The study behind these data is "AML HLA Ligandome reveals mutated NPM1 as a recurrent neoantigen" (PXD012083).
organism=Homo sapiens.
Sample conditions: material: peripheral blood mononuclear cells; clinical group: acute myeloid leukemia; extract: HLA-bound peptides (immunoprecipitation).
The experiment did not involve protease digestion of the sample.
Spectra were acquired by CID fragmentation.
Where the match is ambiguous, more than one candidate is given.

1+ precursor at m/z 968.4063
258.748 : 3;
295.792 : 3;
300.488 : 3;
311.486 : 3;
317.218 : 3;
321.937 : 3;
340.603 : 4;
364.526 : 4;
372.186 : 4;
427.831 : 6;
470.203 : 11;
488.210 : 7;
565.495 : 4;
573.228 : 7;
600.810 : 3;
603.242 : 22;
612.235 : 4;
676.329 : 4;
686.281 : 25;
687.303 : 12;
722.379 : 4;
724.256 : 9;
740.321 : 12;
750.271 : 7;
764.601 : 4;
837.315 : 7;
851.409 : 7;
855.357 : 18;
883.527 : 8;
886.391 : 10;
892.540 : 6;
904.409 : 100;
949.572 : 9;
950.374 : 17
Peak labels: 612.24 [y5], 740.32 [y6], 855.36 [y7], 488.21 [b4], 603.24 [b5], 750.27 [b6], 837.32 [b7], 676.33 [y6-64], 470.20 [b4-18], 686.28 [b6-64], 904.41 [p-64]
Best hit: (+42.01)-ADKMDM(+15.99)SL
Match probability: 99%
Modifications: acetylation on the N-terminus and oxidation on M6
Error: -0.0 ppm
Protein: THO complex subunit 4 (ALYREF, Q86V81)
Residues: 2-9
Observed mass: 967.399 Da
Order taken from the database: none